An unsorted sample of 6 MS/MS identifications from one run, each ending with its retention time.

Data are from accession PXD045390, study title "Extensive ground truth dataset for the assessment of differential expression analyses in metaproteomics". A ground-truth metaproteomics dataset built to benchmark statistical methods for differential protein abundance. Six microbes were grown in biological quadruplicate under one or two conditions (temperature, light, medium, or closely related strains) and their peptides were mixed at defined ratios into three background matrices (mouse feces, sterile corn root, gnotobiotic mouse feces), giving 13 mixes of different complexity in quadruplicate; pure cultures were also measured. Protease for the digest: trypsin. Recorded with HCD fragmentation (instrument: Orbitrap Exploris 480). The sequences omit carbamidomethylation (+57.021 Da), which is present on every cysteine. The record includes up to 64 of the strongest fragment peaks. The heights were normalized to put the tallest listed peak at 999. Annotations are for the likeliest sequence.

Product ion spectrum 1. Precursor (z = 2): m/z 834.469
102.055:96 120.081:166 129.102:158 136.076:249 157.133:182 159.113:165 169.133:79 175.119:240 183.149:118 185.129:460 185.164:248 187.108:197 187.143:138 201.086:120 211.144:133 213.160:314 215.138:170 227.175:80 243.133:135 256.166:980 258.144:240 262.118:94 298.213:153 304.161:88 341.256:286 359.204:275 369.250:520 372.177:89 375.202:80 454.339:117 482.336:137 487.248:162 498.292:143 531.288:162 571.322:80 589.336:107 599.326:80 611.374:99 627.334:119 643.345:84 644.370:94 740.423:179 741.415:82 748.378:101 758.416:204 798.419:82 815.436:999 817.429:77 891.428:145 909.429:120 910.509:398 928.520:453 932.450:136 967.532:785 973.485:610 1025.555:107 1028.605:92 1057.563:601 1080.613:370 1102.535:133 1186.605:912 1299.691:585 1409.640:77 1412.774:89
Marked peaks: 175.119 (y1 +R), 304.161 (y2 +E), 531.288 (y4 +NL), 644.370 (y5 +L), 758.416 (y6 +N), 815.436 (y7 +G), 928.520 (y8 +L), 1057.563 (y9 +E), 1186.605 (y10 +E), 1299.691 (y11 +L), 1412.774 (y12 +L), 185.129 (b2 +LA), 256.166 (b3 +A), 369.250 (b4 +L), 482.336 (b5 +L), 611.374 (b6 +E), 740.423 (b7 +E), 157.133 (a2), 341.256 (a4), 454.339 (a5), 227.175 (LL internal), 243.133 (LE internal), 298.213 (ALL internal), 372.177 (LEE internal), 102.055 (E immonium)
Sequences that fit:
1) LAALLEELGNLNLER [99%]
Likely co-fragmented peptide: TIFNLLGPLSNPAGVR, charge 2, m/z 834.98; its peaks: 215.138 (b2), 589.336 (b5), 910.509 (y9), 967.532 (y10), 1080.613 (y11)
Elution time: 121.3 minutes

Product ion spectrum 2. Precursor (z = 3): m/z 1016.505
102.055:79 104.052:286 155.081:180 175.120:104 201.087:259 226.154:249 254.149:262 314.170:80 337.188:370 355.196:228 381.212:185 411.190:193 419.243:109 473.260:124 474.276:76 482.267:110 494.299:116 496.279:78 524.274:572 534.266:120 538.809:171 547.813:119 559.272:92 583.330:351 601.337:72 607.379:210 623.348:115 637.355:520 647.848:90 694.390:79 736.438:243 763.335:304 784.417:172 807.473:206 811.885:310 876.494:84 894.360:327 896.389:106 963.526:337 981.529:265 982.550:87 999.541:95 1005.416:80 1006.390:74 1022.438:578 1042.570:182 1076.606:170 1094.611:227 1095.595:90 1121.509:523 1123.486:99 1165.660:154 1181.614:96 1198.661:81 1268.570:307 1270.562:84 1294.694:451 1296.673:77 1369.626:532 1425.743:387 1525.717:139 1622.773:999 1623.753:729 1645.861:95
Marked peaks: 175.120 (y1 +R), 419.243 (y3 +ML), 534.266 (y4 +D), 763.335 (y6 +ND), 1022.438 (y8 +QM), 1121.509 (y9 +V), 1268.570 (y10 +F), 1369.626 (y11 +T), 1525.717 (y13 +GV), 1622.773 (y14 +P), 811.885 (y14++), 524.274 (b5), 637.355 (b6 +L), 736.438 (b7 +V), 807.473 (b8 +A), 981.529 (b10 +SS), 1094.611 (b11 +L), 1165.660 (b12 +A), 1294.694 (b13 +E), 1425.743 (b14 +M), 1005.416 (y8-NH3), 876.494 (b9-H2O), 963.526 (b10-H2O), 1076.606 (b11-H2O), 155.081 (PG internal), 201.087 (AE internal), 254.149 (PGV internal), 314.170 (LAE internal), 355.196 (PGVT internal), 601.337 (PGVTFV internal), 623.348 (PANQLV internal), 102.055 (E immonium), 104.052 (M immonium)
Sequences that fit:
1) IPANQLVASSLAEMPGVTFVQMNDDMLR [95%]
2) PIANQLVASSLAEMPGVTFVQMNDDMLR [5%]
Two adjacent residues could be the other way round.
Elution time: 126.5 minutes

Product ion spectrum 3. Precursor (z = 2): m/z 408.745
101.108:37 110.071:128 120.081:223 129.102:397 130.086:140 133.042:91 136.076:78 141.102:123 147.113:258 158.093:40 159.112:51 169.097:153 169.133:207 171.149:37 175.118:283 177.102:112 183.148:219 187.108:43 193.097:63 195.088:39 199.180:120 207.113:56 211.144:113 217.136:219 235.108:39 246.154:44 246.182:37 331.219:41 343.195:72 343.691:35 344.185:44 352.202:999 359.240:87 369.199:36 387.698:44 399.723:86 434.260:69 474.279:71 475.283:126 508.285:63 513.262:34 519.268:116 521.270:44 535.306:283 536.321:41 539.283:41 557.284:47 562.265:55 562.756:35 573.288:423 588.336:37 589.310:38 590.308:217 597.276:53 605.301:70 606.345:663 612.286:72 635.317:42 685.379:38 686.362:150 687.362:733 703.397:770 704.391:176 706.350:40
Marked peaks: 147.113 (y1 +K), 434.260 (y4 +SSL), 535.306 (y5 +T), 606.345 (y6 +A), 703.397 (y7 +P), 352.202 (y7++), 211.144 (b2 +LP), 129.102 (y1-H2O), 130.086 (y1-NH3), 588.336 (y6-H2O), 343.195 (y7-H2O++), 343.691 (y7-NH3++), 539.283 (b6-H2O), 183.148 (a2), 141.102 (PA-CO internal), 169.097 (PA internal), 101.108 (K immonium)
Sequences that fit:
1) LPATSSLK [99%]
Elution time: 44.9 minutes

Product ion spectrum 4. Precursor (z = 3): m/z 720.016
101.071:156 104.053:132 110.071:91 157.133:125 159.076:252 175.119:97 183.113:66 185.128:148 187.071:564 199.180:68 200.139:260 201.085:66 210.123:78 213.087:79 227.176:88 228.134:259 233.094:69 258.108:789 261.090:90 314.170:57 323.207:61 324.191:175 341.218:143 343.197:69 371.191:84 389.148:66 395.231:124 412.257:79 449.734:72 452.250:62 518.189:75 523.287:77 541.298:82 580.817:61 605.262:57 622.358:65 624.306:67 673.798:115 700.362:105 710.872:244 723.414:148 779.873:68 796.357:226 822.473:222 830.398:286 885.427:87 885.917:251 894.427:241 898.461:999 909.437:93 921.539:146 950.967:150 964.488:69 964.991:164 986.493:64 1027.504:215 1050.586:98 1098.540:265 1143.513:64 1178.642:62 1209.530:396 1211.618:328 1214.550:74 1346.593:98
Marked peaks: 175.119 (y1 +R), 624.306 (y5), 1209.530 (y10), 605.262 (y10++), 1346.593 (y11 +H), 673.798 (y11++), 779.873 (y13++ +IV), 830.398 (y14++ +T), 894.427 (y15++ +Q), 950.967 (y16++ +L), 986.493 (y17++ +A), 187.071 (b2 +DA), 258.108 (b3 +A), 371.191 (b4 +L), 885.427 (y15-H2O++), 885.917 (y15-NH3++), 159.076 (a2), 343.197 (a4), 101.071 (Q immonium), 110.071 (H immonium)
Sequences that fit:
1) DAALQTIVHPCQAEYSAQR [99%]
Likely co-fragmented peptide: LLASM[Oxidation]IGAGTDYGR, charge 2, m/z 720.86; its peaks: 227.176 (b2), 796.357 (y8), 909.437 (y9), 1143.513 (y11), 1214.550 (y12)
Elution time: 74.8 minutes

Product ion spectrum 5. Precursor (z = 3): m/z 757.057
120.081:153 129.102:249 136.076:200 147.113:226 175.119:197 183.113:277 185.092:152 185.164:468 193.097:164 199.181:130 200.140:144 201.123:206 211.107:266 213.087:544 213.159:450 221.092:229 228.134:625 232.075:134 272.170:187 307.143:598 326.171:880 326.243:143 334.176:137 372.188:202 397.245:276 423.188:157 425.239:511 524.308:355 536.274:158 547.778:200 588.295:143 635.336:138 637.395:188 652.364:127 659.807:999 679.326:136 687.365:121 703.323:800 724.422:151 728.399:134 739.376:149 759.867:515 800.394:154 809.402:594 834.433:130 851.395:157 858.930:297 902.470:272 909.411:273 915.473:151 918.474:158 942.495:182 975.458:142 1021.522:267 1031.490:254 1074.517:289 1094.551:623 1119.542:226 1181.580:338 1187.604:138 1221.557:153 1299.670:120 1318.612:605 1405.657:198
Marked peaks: 147.113 (y1 +K), 307.143 (y2 +C), 909.411 (y7), 1221.557 (y11), 1318.612 (y12 +P), 659.807 (y12++), 1405.657 (y13 +S), 703.323 (y13++), 759.867 (y14++ +L), 809.402 (y15++ +V), 858.930 (y16++ +V), 915.473 (y17++ +L), 1021.522 (y19++ +PD), 228.134 (b2 +LN), 652.364 (b6), 129.102 (y1-H2O), 800.394 (y15-H2O++), 211.107 (b2-NH3), 423.188 (b4-NH3), 536.274 (b5-NH3), 635.336 (b6-NH3), 200.140 (a2), 183.113 (LS-H2O internal), 185.092 (SP internal), 185.164 (LV-CO internal), 201.123 (LS internal), 213.087 (PD internal), 213.159 (LV internal), 326.171 (PDL internal), 397.245 (VLSP internal), 425.239 (PDLV internal), 524.308 (PDLVV internal), 637.395 (PDLVVL internal), 120.081 (F immonium)
Sequences that fit:
1) LNPDLVVLSPGPGTPKDFDCK [99%]
Likely co-fragmented peptide: GYLSPYFVTNPEK, charge 2, m/z 757.88; its peaks: 221.092 (b2), 334.176 (b3), 588.295 (y5), 687.365 (y6), 834.433 (y7), 1094.551 (y9), 1181.580 (y10)
Elution time: 95.7 minutes

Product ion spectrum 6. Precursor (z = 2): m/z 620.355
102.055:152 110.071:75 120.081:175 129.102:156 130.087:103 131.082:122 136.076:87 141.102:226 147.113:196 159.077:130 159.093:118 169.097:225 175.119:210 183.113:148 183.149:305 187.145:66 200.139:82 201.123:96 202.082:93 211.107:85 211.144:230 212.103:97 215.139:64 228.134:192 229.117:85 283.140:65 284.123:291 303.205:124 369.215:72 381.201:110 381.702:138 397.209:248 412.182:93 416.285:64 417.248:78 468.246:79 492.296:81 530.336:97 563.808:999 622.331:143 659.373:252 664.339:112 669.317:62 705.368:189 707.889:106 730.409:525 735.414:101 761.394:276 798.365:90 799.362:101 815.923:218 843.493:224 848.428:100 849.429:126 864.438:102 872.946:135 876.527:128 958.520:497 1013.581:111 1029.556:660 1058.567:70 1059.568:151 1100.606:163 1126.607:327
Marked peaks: 175.119 (y1 +R), 417.248 (y3 +IE), 659.373 (y5 +EL), 730.409 (y6 +A), 843.493 (y7 +L), 958.520 (y8 +D), 1029.556 (y9 +A), 1126.607 (y10 +P), 563.808 (y10++), 211.144 (b2 +IP), 397.209 (b4 +AD), 183.149 (a2), 369.215 (a4), 141.102 (PA-CO internal), 169.097 (PA internal), 201.123 (DL-CO internal), 229.117 (DL internal), 284.123 (PAD internal), 468.246 (PADLA internal), 102.055 (E immonium)
Sequences that fit:
1) IPADLAELIER [90%]
Likely co-fragmented peptide: SALDPNAEPLSPGDFIGR, charge 3, m/z 619.32; its peaks: 159.077 (b2), 492.296 (y4), 664.339 (y6), 669.317 (b7), 761.394 (y7), 798.365 (b8), 848.428 (y8), 1058.567 (y10)
Elution time: 109.5 minutes